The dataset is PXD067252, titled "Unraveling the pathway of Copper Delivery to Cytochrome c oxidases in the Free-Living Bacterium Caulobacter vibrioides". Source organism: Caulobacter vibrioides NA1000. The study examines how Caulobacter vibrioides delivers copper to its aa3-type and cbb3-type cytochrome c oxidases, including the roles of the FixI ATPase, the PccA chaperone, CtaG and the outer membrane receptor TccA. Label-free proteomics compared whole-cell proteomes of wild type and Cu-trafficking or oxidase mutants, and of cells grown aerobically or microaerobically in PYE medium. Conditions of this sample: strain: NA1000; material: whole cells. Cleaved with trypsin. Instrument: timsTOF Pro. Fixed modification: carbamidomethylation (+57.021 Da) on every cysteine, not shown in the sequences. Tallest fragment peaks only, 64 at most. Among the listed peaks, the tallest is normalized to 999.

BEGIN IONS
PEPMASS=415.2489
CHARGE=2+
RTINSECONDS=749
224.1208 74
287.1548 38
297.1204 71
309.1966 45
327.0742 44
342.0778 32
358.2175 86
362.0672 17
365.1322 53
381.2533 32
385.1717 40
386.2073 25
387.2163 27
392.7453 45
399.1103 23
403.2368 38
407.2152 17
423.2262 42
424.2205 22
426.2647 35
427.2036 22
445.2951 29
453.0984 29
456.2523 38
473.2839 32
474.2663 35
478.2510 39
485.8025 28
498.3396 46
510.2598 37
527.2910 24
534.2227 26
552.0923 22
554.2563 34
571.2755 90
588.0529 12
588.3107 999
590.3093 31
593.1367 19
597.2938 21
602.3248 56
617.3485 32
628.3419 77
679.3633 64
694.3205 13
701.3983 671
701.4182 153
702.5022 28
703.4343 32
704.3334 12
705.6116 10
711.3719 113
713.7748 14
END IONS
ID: KIGGAVER
Probability correct: 85%
Modifications: none | Molecular formula: C35H64N12O11 | Intensity explained: 51% | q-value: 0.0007
Fragment matches: y3-NH3 at 386.21, y3 at 403.24, y4-H2O at 456.25, y4 at 474.27, y6-NH3 at 571.28, y6 at 588.31, y7 at 701.40